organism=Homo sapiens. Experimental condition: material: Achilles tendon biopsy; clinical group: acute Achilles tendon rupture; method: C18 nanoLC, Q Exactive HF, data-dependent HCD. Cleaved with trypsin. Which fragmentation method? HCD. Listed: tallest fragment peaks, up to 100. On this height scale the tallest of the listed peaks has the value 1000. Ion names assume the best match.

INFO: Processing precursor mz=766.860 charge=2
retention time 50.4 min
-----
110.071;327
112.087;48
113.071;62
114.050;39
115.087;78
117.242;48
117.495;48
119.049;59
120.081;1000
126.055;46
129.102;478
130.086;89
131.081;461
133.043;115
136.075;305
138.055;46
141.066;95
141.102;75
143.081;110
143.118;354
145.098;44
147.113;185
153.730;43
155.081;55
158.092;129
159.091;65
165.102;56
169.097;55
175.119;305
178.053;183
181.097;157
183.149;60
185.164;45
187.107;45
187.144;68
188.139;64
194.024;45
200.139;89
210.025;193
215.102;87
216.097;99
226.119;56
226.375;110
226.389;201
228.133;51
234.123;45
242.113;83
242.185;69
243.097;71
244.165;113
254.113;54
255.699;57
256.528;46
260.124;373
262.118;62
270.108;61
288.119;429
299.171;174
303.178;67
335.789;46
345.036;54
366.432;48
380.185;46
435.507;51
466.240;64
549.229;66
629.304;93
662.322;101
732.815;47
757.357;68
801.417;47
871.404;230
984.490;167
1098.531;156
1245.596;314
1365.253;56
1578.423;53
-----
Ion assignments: [(120.081, "F immonium"), (131.081, "a1"), (288.119, "b2"), (260.124, "a2"), (1245.596, "y9"), (136.075, "Y immonium"), (175.119, "y1"), (871.404, "y6"), (984.490, "y7"), (1098.531, "y8"), (158.092, "y1-NH3"), (629.304, "y4"), (200.139, "internal NL-CO"), (757.357, "y5"), (303.178, "y2"), (549.229, "b4"), (466.240, "y3"), (262.118, "internal FN"), (270.108, "b2-H2O"), (228.133, "internal NL"), (112.087, "R-NH3 immonium"), (234.123, "internal FN-CO")]
Possible identities:
  (+57.02)-TEFNLNQYYQR, 0.60
  TE(+57.02)FNLNQYYQR, 0.10
  something else, 0.30
The doubt is over which residue is modified.
Measured neutral mass: 1531.705 Da